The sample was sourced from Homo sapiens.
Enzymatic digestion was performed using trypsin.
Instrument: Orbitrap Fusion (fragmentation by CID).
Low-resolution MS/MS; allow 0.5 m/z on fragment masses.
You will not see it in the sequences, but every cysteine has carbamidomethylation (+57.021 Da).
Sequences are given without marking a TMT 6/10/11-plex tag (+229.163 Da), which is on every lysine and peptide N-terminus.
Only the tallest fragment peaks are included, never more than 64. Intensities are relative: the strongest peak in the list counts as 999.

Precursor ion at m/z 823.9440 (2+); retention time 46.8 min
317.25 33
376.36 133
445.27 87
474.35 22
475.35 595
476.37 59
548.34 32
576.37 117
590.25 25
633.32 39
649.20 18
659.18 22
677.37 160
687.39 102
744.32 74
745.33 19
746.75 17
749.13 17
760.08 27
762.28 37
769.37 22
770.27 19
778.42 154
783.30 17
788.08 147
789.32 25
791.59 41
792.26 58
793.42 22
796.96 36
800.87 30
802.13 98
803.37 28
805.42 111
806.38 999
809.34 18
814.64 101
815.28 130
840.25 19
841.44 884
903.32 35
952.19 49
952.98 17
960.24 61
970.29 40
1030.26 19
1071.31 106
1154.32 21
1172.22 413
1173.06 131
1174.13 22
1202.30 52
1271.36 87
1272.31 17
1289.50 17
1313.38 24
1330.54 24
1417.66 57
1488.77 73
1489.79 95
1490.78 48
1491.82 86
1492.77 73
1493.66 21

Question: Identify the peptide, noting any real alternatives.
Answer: {"SQMTEPGPDVK": "99%"}

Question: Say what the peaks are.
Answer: b1 = 317.25; y1 = 376.36; b2 = 445.27; y2 = 475.35; y2 M+1 = 476.37; a3 = 548.34; b3 = 576.37; y3 = 590.25; b4-18 = 659.18; b4 = 677.37; y4 = 687.39; y5 = 744.32; y5 M+1 = 745.33; a5 = 778.42; b5 = 806.38; precursor-18^2+ = 814.64; y6 = 841.44; b6 = 903.32; b7 = 960.24; y8 = 1071.31; b9 = 1172.22; b9 M+1 = 1173.06; b10 = 1271.36; b10 M+1 = 1272.31; y10 = 1330.54

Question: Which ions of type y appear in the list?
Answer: y1, y2, y3, y4, y5, y6, y8 and y10.